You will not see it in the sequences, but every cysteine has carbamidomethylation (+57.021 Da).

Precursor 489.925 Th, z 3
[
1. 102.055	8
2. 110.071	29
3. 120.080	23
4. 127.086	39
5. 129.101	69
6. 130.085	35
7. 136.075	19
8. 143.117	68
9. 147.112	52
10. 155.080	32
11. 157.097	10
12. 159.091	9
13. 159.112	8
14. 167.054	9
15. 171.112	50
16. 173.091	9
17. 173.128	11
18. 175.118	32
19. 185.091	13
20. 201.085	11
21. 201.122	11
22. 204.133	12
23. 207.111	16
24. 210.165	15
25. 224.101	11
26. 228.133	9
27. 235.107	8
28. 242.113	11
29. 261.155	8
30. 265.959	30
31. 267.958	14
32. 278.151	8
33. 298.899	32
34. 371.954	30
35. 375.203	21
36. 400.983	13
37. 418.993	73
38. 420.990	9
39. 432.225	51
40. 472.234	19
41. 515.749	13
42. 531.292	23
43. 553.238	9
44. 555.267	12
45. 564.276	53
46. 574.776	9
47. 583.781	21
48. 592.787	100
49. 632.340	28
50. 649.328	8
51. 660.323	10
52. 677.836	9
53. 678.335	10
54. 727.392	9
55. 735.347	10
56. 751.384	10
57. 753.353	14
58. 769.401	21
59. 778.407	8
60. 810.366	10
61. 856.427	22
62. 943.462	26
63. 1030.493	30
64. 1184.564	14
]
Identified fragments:
- y1 +K, 147.112
- y2 +M, 278.151
- y3 +P, 375.203
- y4 +G, 432.225
- y5 +V, 531.292
- y6 +T, 632.340
- y7 +H, 769.401
- y8 +S, 856.427
- y9 +S, 943.462
- y9++, 472.234
- y10 +S, 1030.493
- y10++, 515.749
- y11++ +P, 564.276
- y12 +G, 1184.564
- y12++, 592.787
- y13++ +I, 649.328
- y14++ +G, 677.836
- b2 +IG, 171.112
- y1-H2O, 129.101
- y1-NH3, 130.085
- y7-H2O, 751.384
- y11-H2O++, 555.267
- y12-H2O++, 583.781
- a2, 143.117
- internal GP-CO, 127.086
- internal GP, 155.080
- internal VG, 157.097
- internal TV-CO, 173.128
- internal PS, 185.091
- internal TV, 201.122
- internal GPS-H2O, 224.101
- internal GIG, 228.133
- internal GPS, 242.113
- immonium H, 110.071
- y14++ M+1, 678.335
Proposed peptides:
#1 IGIGPSSSHTVGPMK | 99%
Elemental formula: C63H106N18O20S; Monoisotopic mass: 1466.7551 Da; Cleavages seen: 14 of 14; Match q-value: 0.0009; Precursor neutral mass: 1466.753 Da

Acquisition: Digested with trypsin. The spectra were recorded on Q Exactive HF-X.